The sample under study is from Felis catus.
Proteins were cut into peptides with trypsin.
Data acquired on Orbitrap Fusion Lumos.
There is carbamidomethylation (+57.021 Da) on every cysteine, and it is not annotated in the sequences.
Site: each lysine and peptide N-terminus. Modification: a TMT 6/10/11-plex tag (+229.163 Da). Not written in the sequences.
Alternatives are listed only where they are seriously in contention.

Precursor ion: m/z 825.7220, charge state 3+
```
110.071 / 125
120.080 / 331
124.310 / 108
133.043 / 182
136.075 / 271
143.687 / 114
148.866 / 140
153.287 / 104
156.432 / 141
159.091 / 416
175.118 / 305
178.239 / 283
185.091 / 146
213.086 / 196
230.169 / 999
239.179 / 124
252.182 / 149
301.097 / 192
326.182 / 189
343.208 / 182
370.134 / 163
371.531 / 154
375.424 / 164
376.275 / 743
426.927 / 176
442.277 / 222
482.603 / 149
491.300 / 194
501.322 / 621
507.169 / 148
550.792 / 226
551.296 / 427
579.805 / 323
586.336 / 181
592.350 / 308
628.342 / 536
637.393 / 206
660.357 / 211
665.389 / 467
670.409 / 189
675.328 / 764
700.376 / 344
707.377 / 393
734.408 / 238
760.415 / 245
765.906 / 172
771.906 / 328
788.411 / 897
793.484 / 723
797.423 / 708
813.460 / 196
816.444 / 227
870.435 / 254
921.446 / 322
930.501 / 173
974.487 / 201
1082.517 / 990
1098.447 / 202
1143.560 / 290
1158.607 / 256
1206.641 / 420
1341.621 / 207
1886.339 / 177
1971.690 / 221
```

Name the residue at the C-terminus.
Lysine, symbol K.

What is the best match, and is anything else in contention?
SDGWLWCGTTPDYDTDK
Certainty: 0.99

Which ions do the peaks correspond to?
immonium C(cam) 133.04, immonium Y 136.08, immonium W 159.09, cleaved tag 230.17, y1 376.28, y2 491.30, y3 592.35, b4 675.33, y4 707.38, a5 760.42, b5 788.41, y5 870.44, b6 974.49, y7 1082.52, y10 1341.62
Looks chimeric with: SALPTSGSSTGELELLAGEVPAR (3+, m/z 824.44): y1 175.12, y3 343.21, y4 442.28, b3 501.32, y6 628.34, b8 930.50